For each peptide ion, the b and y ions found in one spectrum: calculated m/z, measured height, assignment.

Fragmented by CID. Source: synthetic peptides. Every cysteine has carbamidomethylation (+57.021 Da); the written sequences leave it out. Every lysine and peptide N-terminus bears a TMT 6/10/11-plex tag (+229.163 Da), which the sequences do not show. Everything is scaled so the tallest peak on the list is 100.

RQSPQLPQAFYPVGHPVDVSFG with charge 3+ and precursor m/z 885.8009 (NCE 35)
301.185 <1.5> <b3++>
413.740 <7.3> <b5++>
470.282 <8.8> <b6++>
514.330 <1.5> <b2>
518.809 <1.5> <b7++>
555.783 <1.5> <y11++>
582.838 <8.8> <b8++>
601.362 <5.9> <b3>
618.357 <22.1> <b9++>
637.314 <13.2> <y12++>
691.891 <30.9> <b10++>
698.415 <2.9> <b4>
710.848 <2.9> <y13++>
720.356 <20.6> <y7>
746.367 <1.5> <y14++>
773.422 <95.5> <b11++>
810.396 <5.9> <y15++>
821.949 <7.3> <b12++>
826.473 <7.3> <b5>
857.415 <14.7> <y8>
858.923 <8.8> <y16++>
871.483 <20.6> <b13++>
899.994 <29.4> <b14++>
914.437 <7.3> <y9>
915.465 <2.9> <y17++>
939.557 <14.7> <b6>
968.523 <100.0> <b15++>
1013.505 <1.5> <y10>
1066.584 <2.9> <b17++>
1110.558 <23.5> <y11>
1124.097 <10.3> <b18++>
1164.669 <2.9> <b8>
1173.631 <7.3> <b19++>
1217.147 <4.4> <b20++>
1235.706 <1.5> <b9>
1273.621 <5.9> <y12>
1382.774 <2.9> <b10>
1420.690 <2.9> <y13>
1491.727 <1.5> <y14>
1545.838 <2.9> <b11>
1716.838 <1.5> <y16>

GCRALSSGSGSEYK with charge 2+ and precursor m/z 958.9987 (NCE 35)
287.192 <2.0> <b1>
376.276 <61.0> <y1>
447.222 <7.0> <b2>
539.339 <100.0> <y2>
553.285 <1.0> <b9++>
581.795 <4.0> <b10++>
603.323 <23.0> <b3>
625.311 <10.0> <b11++>
657.841 <19.0> <y11++>
668.382 <15.0> <y3>
674.361 <12.0> <b4>
689.833 <24.0> <b12++>
735.891 <12.0> <y12++>
755.414 <13.0> <y4>
771.364 <22.0> <b13++>
787.445 <21.0> <b5>
812.435 <31.0> <y5>
815.906 <15.0> <y13++>
874.477 <17.0> <b6>
899.467 <22.0> <y6>
961.509 <2.0> <b7>
1018.530 <9.0> <b8>
1043.521 <33.0> <y8>
1105.562 <13.0> <b9>
1130.553 <47.0> <y9>
1162.584 <10.0> <b10>
1243.637 <24.0> <y10>
1249.616 <10.0> <b11>
1314.674 <45.0> <y11>
1378.658 <82.0> <b12>
1470.775 <4.0> <y12>
1541.722 <41.0> <b13>
1630.806 <2.0> <y13>

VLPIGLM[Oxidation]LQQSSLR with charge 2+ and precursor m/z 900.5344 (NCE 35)
442.323 <90.0> <b2>
652.460 <10.0> <b4>
679.877 <30.0> <y12++>
822.565 <10.0> <b6>
1148.609 <10.0> <y10>
1358.746 <100.0> <y12>

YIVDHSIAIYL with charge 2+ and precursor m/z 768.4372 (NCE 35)
295.165 <1.0> <y2>
429.240 <2.0> <b5++>
472.756 <10.0> <b6++>
506.318 <2.0> <b2>
515.782 <3.0> <y9++>
529.298 <12.0> <b7++>
564.816 <100.0> <b8++>
621.358 <64.0> <b9++>
702.890 <33.0> <b10++>
720.413 <3.0> <b4>
857.472 <2.0> <b5>
944.504 <2.0> <b6>
1057.588 <3.0> <b7>
1128.625 <2.0> <b8>
1241.709 <2.0> <b9>

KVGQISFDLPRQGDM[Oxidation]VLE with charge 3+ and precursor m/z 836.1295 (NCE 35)
261.145 <1.5> <y2>
436.292 <7.4> <b4++>
492.834 <5.9> <b5++>
536.350 <7.4> <b6++>
609.884 <2.9> <b7++>
667.398 <100.0> <b8++>
718.348 <4.4> <y12++>
723.940 <16.2> <b9++>
743.518 <1.5> <b3>
772.466 <2.9> <b10++>
850.517 <2.9> <b11++>
871.577 <1.5> <b4>
914.546 <2.9> <b12++>
1000.570 <7.4> <b14++>
1060.509 <7.4> <y9>
1074.088 <8.8> <b15++>
1123.622 <16.2> <b16++>
1173.593 <11.8> <y10>
1180.164 <1.5> <b17++>
1288.620 <2.9> <y11>
1333.788 <2.9> <b8>
1522.721 <1.5> <y13>

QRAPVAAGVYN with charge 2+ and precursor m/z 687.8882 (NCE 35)
296.124 <8.0> <y2>
358.229 <2.0> <b1>
391.248 <3.0> <b5++>
426.766 <6.0> <b6++>
462.285 <10.0> <b7++>
490.796 <31.0> <b8++>
514.330 <14.0> <b2>
523.251 <3.0> <y5>
540.330 <85.0> <b9++>
585.367 <6.0> <b3>
594.288 <22.0> <y6>
621.861 <100.0> <b10++>
781.488 <7.0> <b5>
790.409 <2.0> <y8>
852.525 <11.0> <b6>
861.446 <2.0> <y9>
923.562 <6.0> <b7>
980.584 <9.0> <b8>
1017.548 <3.0> <y10>
1079.652 <21.0> <b9>

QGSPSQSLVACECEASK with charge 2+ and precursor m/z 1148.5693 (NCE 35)
358.229 <13.0> <b1>
376.276 <32.0> <y1>
415.250 <5.0> <b2>
463.308 <13.0> <y2>
502.282 <35.0> <b3>
534.345 <16.0> <y3>
592.268 <6.0> <y8++>
663.387 <12.0> <y4>
686.367 <10.0> <b5>
805.889 <14.0> <y12++>
814.426 <19.0> <b6>
823.418 <19.0> <y5>
849.405 <2.0> <y13++>
897.932 <9.0> <y14++>
901.458 <20.0> <b7>
941.448 <1.0> <y15++>
952.461 <19.0> <y6>
969.959 <15.0> <y16++>
1014.542 <28.0> <b8>
1112.491 <57.0> <y7>
1113.610 <100.0> <b9>
1183.528 <77.0> <y8>
1184.647 <75.0> <b10>
1282.597 <18.0> <y9>
1344.678 <6.0> <b11>
1395.681 <12.0> <y10>
1473.720 <22.0> <b12>
1482.713 <18.0> <y11>
1610.772 <5.0> <y12>
1633.751 <2.0> <b13>
1697.804 <5.0> <y13>
1762.794 <7.0> <b14>
1794.856 <26.0> <y14>
1833.831 <3.0> <b15>
1881.888 <6.0> <y15>
1920.863 <4.0> <b16>
1938.910 <11.0> <y16>

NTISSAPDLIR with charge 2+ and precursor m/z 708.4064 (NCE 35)
288.203 <3.0> <y2>
344.213 <20.0> <b1>
386.222 <3.0> <y7++>
401.287 <89.0> <y3>
429.738 <10.0> <y8++>
445.261 <30.0> <b2>
486.280 <5.0> <y9++>
516.314 <4.0> <y4>
536.803 <1.0> <y10++>
558.345 <28.0> <b3>
613.367 <19.0> <y5>
645.377 <19.0> <b4>
684.404 <19.0> <y6>
732.409 <16.0> <b5>
771.436 <14.0> <y7>
803.446 <54.0> <b6>
858.468 <55.0> <y8>
900.499 <1.0> <b7>
971.552 <31.0> <y9>
1015.526 <100.0> <b8>
1072.600 <26.0> <y10>
1128.610 <19.0> <b9>
1241.694 <19.0> <b10>

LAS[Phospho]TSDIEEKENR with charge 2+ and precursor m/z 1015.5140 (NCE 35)
289.162 <2.0> <y2>
343.254 <14.0> <b1>
414.291 <21.0> <b2>
418.204 <3.0> <y3>
573.819 <5.0> <y7++>
725.373 <3.0> <y10++>
769.369 <5.0> <b5>
775.462 <32.0> <y4>
806.915 <2.0> <b10++>
808.872 <1.0> <y11++>
844.391 <3.0> <y12++>
871.437 <4.0> <b11++>
884.396 <33.0> <b6>
904.505 <31.0> <y5>
928.458 <8.0> <b12++>
997.480 <6.0> <b7>
1033.548 <14.0> <y6>
1126.523 <13.0> <b8>
1146.632 <100.0> <y7>
1255.566 <12.0> <b9>
1261.659 <13.0> <y8>
1348.691 <14.0> <y9>
1449.738 <22.0> <y10>
1612.823 <2.0> <b10>
1616.737 <4.0> <y11>
1687.774 <2.0> <y12>
1741.866 <8.0> <b11>
1855.909 <3.0> <b12>

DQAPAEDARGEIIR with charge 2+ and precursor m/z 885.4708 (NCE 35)
345.197 <11.3> <b1>
401.287 <8.5> <y3>
407.748 <2.8> <y7++>
473.256 <9.9> <b2>
544.293 <14.1> <b3>
587.351 <8.5> <y5>
592.299 <1.4> <b9++>
613.828 <2.8> <y11++>
641.346 <2.8> <b4>
649.347 <5.6> <y12++>
685.331 <4.2> <b11++>
712.383 <4.2> <b5>
713.376 <100.0> <y13++>
741.873 <2.8> <b12++>
743.452 <1.4> <y6>
798.415 <16.9> <b13++>
814.489 <57.8> <y7>
841.425 <28.2> <b6>
929.516 <11.3> <y8>
956.452 <56.3> <b7>
1027.489 <1.4> <b8>
1058.559 <1.4> <y9>
1183.590 <4.2> <b9>
1226.649 <4.2> <y11>
1297.686 <4.2> <y12>
1369.655 <7.0> <b11>
1425.745 <5.6> <y13>
1595.823 <11.3> <b13>

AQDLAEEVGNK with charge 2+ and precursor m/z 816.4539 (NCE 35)
301.207 <8.0> <b1>
376.276 <14.0> <y1>
429.266 <13.0> <b2>
490.319 <6.0> <y2>
544.293 <100.0> <b3>
544.811 <20.0> <y8++>
547.340 <38.0> <y3>
646.409 <32.0> <y4>
657.377 <26.0> <b4>
728.414 <18.0> <b5>
775.451 <32.0> <y5>
857.457 <27.0> <b6>
904.494 <23.0> <y6>
975.531 <25.0> <y7>
986.499 <37.0> <b7>
1085.568 <24.0> <b8>
1088.615 <82.0> <y8>
1142.589 <5.0> <b9>
1203.642 <12.0> <y9>
1256.632 <9.0> <b10>
1331.700 <8.0> <y10>

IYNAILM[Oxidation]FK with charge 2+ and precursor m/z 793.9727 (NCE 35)
343.254 <57.0> <b1>
376.276 <34.0> <y1>
506.318 <42.0> <b2>
523.344 <66.0> <y2>
620.361 <53.0> <b3>
622.849 <1.0> <y8++>
670.380 <30.0> <y3>
691.398 <98.0> <b4>
783.464 <23.0> <y4>
804.482 <100.0> <b5>
896.548 <24.0> <y5>
917.566 <97.0> <b6>
967.585 <21.0> <y6>
1064.601 <27.0> <b7>
1081.628 <26.0> <y7>
1211.670 <15.0> <b8>
1244.691 <59.0> <y8>